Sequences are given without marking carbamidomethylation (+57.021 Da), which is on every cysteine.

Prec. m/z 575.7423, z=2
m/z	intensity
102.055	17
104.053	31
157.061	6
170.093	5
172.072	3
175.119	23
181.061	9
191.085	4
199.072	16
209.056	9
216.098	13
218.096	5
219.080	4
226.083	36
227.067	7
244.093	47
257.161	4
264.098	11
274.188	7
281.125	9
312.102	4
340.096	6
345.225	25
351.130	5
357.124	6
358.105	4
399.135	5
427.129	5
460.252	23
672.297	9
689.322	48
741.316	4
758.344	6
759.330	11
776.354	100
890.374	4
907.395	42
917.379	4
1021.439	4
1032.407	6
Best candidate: ENMSNDDAVR (confidence 99%)
Modified residues: none
Molecular formula: C43H71N15O20S
Calculated mass: 1149.4721 Da
Explained intensity: 81%
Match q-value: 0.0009
Precursor neutral mass: 1149.470 Da
Peptide ends: one end was not made by the enzyme
Fragment matches: y_7 776.354 | y_6 689.322 | b_2 244.093 | y_8 907.395 | b_2-H2O 226.083 | imm(M) 104.053 | y_3 345.225 | y_4 460.252 | y_1 175.119 | a_1 102.055 | a_2 216.098 | y_7-NH3 759.330 | y_6-NH3 672.297 | b_2-NH3 227.067 | y_2 274.188 | y_7-H2O 758.344 | b_3-H2O 357.124 | int MS-CO 191.085 | b_3-NH3 358.105 | y_9 1021.439 | y_2-NH3 257.161 | y_8-NH3 890.374 | int MS 219.080

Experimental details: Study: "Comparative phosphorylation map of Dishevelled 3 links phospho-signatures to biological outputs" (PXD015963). Organism: Homo sapiens. Peptides were generated by digestion with trypsin. For these measurements the instrument was LTQ Orbitrap Elite and fragmentation was done by HCD.